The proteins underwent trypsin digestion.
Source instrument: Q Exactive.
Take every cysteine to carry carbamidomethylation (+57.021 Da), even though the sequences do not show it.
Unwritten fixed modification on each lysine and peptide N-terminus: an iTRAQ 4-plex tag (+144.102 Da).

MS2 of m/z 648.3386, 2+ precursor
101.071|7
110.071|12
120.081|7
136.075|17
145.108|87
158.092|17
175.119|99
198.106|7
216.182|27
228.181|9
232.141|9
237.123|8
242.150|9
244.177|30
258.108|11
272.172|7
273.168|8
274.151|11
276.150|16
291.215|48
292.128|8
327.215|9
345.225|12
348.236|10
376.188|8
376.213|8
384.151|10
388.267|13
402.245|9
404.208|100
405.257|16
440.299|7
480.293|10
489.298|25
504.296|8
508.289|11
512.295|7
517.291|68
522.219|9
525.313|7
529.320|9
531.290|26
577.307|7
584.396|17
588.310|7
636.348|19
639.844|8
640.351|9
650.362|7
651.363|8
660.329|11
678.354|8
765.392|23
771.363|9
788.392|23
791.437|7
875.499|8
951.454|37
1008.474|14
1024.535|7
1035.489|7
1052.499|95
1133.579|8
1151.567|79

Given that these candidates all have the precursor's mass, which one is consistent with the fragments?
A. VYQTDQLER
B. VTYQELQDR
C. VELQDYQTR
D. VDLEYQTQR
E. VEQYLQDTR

Pick B, VTYQELQDR. Matched fragment ions of the b and y series: 5 for A, 11 for B, 3 for C, 3 for D and 3 for E.

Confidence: 99%
Marked peaks: 175.119 is y1; 531.290 is y4; 660.329 is y5; 788.392 is y6; 951.454 is y7; 1052.499 is y8; 244.177 is b1; 345.225 is b2; 508.289 is b3; 636.348 is b4; 765.392 is b5; 158.092 is y1-17; 771.363 is y6-17; 1035.489 is y8-17; 327.215 is b2-18; 216.182 is a1; 480.293 is a3; 522.219 is int(TYQE); 101.071 is immonium Q; 136.075 is immonium Y; 145.108 is cleaved tag